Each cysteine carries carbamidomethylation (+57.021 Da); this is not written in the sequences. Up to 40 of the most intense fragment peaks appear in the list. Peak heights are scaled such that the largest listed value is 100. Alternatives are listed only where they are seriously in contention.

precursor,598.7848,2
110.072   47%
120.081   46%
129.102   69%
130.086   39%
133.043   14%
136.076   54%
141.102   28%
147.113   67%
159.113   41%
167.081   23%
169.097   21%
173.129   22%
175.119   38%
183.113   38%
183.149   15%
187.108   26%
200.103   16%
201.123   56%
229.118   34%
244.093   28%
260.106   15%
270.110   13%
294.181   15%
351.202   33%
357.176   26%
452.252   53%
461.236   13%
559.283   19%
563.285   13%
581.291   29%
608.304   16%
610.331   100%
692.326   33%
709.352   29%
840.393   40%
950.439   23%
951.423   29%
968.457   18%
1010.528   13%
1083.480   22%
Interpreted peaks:
y1 +K	147.113
y2 +F	294.181
y3 +G	351.202
y4 +T	452.252
y5 +E	581.291
y6 +Q	709.352
y7 +M	840.393
y8 +Q	968.457
y9 +D	1083.480
b2 +LD	229.118
b3 +Q	357.176
y1-H2O	129.102
y1-NH3	130.086
y5-H2O	563.285
y6-NH3	692.326
y8-H2O	950.439
y8-NH3	951.423
a2	201.123
internal DQ	244.093
internal QM	260.106
immonium F	120.081
ID: LDQMQETGFK, very strong, 99%
Modified residues: none
Molecular formula: C51H81N13O18S
Matched intensity: 56%
Bond coverage: 9 of 9
Precursor neutral mass: 1195.555 Da

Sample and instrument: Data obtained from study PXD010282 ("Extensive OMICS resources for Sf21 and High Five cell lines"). The study's record names Spodoptera frugiperda and Trichoplusia ni. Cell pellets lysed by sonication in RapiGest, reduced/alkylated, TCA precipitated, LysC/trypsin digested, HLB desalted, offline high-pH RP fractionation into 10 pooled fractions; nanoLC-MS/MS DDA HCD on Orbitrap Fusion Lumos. Sample conditions: strain: Sf21; material: cells; extract: tryptic peptides, high pH reversed-phase prefractionated; method: MaxQuant Andromeda peak list, HCD FTMS. Protease used: trypsin. Charge deconvolution was applied to those fragments whose charge was readable.